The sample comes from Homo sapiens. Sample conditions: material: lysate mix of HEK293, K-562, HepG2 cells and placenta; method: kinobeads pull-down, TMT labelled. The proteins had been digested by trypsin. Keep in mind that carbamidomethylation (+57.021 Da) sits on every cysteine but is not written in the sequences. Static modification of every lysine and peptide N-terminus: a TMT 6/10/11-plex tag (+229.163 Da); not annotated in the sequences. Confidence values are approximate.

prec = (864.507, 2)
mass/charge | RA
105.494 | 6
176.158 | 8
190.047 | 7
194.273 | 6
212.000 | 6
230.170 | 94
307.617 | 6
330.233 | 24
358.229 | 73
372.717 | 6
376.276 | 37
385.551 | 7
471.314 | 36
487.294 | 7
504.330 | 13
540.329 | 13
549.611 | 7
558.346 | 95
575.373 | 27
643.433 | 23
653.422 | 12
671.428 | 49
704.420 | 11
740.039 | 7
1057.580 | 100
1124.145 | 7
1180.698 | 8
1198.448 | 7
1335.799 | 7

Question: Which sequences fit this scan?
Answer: QLSLPQQEAQK - very high

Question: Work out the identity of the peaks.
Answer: 376.276: y1+ +K, 504.330: y2+ +Q, 575.373: y3+ +A, 704.420: y4+ +E, 1057.580: y7+ +PQQ, 358.229: b1+ +Q, 471.314: b2+ +L, 558.346: b3+ +S, 671.428: b4+ +L, 540.329: b3-H2O+, 653.422: b4-H2O+, 330.233: a1+, 643.433: a4+, 230.170: tag ion

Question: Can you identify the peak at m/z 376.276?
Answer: m/z 376.276 is due to y1+, that is, the last residue (K), charge 1+.